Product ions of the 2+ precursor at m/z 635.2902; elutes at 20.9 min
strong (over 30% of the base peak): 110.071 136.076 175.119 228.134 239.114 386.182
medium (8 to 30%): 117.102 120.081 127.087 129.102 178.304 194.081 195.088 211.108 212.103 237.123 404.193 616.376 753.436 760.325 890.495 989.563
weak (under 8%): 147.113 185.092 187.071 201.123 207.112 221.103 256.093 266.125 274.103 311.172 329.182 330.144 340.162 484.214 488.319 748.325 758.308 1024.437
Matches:
- VQTYGDTTHTF: 60%
Precursor neutral mass: 1268.566 Da
Fragment ions: 404.193 y3, 228.134 b2, 329.182 b3, 386.182 y3-H2O, 760.325 y7-H2O, 1024.437 y9-H2O, 211.108 b2-NH3, 311.172 b3-H2O, 748.325 b7-NH3, 221.103 int(TH-H2O), 239.114 int(TH), 256.093 int(GDT-H2O), 274.103 int(GDT), 340.162 int(TTH), 110.071 H immonium, 120.081 F immonium, 136.076 Y immonium

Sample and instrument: Sample source (organism): Scylla paramamosain. The peptides result from digestion with trypsin. The peptide ions were fragmented by HCD; the mass spectrometer was Orbitrap Fusion Lumos.